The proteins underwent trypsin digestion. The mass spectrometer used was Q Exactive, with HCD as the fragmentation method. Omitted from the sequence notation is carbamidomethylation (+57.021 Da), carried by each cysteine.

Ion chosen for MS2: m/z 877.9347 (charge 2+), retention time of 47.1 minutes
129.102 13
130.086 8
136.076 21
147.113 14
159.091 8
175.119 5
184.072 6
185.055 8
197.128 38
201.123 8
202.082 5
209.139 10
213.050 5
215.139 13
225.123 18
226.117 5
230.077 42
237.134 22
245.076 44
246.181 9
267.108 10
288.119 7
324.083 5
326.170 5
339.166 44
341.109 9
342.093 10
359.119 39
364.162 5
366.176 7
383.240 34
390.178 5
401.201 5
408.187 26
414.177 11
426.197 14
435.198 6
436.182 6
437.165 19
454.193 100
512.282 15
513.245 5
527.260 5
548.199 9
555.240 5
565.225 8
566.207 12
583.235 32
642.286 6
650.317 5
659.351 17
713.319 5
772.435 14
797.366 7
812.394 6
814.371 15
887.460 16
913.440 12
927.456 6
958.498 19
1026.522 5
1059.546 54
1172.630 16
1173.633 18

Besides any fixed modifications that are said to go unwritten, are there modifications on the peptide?
Yes. Modification(s): cyclisation to pyroglutamate on the N-terminus.

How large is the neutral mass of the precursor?
Neutral mass = 2 × (m/z − 1.00728) = 1753.855 Da.

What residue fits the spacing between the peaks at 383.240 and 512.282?
That is a gap of 129.042, so it matches glutamate (E) (residue mass 129.043).

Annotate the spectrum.
147.11  y1
246.18  y2
383.24  y3
512.28  y4
659.35  y5
772.44  y6
887.46  y7
958.50  y8
1059.55  y9
1172.63  y10
225.12  b2
339.17  b3
454.19  b4
583.24  b5
797.37  b7
129.10  y1-18
130.09  y1-17
436.18  b4-18
437.17  b4-17
565.23  b5-18
566.21  b5-17
197.13  a2
426.20  a4
555.24  a5
202.08  internal-ND-28
209.14  internal-HV-28
215.14  internal-IT
230.08  internal-ND
237.13  internal-HV
245.08  internal-DE
267.11  internal-EH
288.12  internal-TAD
341.11  internal-NDE-18
359.12  internal-NDE
366.18  internal-EHV
401.20  internal-ITAD
414.18  internal-FEH
513.25  internal-FEHV
527.26  internal-IFEH
1173.63  y10 isotope

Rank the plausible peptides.
[Gln->pyro-Glu]-QINDEITADIFEHVK - 99%

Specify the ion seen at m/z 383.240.
That's y3 at m/z 383.240, in other words the last 3 residues (HVK), charge 1+.